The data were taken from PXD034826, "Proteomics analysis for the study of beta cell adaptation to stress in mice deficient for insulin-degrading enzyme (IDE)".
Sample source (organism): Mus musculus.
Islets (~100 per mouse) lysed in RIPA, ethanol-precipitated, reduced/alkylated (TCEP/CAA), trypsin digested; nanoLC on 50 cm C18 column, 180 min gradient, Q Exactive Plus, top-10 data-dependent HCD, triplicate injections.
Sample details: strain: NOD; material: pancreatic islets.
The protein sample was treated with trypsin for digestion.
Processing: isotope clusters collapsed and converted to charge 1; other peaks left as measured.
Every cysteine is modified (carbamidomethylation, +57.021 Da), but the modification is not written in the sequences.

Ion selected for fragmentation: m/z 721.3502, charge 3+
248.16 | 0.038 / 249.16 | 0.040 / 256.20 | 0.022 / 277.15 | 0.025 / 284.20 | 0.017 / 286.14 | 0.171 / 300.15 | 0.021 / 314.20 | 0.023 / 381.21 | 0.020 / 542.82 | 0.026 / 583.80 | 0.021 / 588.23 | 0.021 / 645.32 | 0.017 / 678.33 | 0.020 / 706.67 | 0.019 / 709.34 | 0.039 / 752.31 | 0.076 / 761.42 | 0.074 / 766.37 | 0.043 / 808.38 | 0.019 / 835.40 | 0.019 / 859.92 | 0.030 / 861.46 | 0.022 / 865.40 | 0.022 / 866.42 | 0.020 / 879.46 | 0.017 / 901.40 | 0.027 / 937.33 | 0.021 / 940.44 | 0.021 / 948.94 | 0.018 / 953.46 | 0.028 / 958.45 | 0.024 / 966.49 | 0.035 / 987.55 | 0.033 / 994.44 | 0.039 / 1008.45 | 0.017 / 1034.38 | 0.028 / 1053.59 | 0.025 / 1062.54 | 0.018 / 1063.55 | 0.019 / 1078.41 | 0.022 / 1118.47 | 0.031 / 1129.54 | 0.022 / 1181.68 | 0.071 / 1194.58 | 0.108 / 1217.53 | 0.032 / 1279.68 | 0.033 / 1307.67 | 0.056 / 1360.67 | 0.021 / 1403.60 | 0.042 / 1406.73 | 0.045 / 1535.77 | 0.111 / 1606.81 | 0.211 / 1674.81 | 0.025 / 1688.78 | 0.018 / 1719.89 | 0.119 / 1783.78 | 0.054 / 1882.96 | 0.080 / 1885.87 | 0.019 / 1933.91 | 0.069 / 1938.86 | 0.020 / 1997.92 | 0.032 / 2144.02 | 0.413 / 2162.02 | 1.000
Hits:
1. EVSQPDWTPPPEVTLSLTK with a calcium ion in place of two protons (+37.947 Da) (unlocalised) (doubtful)
Measured neutral mass: 2161.029 Da
Fragment assignments: 248.16: y2, 542.82: y10++, 645.32: y17+++, 678.33: y18+++, 859.92: y15++, 958.45: y17-H2O++, 1078.41: b9, 1181.68: y11, 1783.78: b16-H2O, 1933.91: y17, 1997.92: b18-H2O, 2162.02: parent